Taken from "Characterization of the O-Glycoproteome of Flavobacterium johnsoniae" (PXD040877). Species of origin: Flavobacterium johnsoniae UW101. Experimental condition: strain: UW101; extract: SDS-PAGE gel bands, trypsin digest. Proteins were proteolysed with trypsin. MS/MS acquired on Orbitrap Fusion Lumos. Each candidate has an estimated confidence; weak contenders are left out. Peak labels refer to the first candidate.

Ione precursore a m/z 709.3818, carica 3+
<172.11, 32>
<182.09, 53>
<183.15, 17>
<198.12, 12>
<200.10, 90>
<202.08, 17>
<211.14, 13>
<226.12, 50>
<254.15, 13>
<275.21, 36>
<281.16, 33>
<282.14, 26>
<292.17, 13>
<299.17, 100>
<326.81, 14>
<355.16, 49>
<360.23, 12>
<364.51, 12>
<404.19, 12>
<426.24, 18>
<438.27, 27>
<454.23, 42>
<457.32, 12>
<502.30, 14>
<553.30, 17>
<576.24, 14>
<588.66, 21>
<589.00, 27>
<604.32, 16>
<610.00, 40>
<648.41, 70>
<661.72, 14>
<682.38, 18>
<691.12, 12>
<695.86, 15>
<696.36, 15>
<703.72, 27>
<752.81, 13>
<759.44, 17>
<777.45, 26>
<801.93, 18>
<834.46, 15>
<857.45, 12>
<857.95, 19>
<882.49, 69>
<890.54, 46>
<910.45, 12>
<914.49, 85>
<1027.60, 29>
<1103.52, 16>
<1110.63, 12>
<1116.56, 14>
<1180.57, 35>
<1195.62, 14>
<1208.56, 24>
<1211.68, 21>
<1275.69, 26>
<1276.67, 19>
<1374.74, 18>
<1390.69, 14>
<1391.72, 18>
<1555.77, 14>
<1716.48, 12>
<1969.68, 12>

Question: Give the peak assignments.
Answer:
275.21 → y2 +KK
438.27 → y3 +Y
648.41 → y5 +PL
777.45 → y6 +E
890.54 → y7 +I
1027.60 → y8 +H
1275.69 → y10 +TM[Oxidation]
1374.74 → y11 +V
801.93 → y13²⁺ +EV
914.49 → y15²⁺ +PQ
610.00 → y15³⁺
200.10 → b2 +QA
299.17 → b3 +V
759.44 → y6-H2O
1110.63 → y9-CH4SO
1211.68 → y10-CH4SO
857.45 → y14-NH3²⁺
882.49 → y15-CH4SO²⁺
182.09 → b2-H2O
281.16 → b3-H2O
282.14 → b3-NH3
172.11 → a2
183.15 → int(PL-CO)
198.12 → int(PQ-CO)
211.14 → int(PL)
226.12 → int(PQ)
292.17 → int(YK)
355.16 → int(PQE)
454.23 → int(VPQE)
502.30 → int(PLYK)
553.30 → int(PQEVV)
857.95 → y14-NH3²⁺ iso1

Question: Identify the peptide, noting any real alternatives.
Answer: QAVPQEVVTM[Oxidation]HIEPLYKK [99%]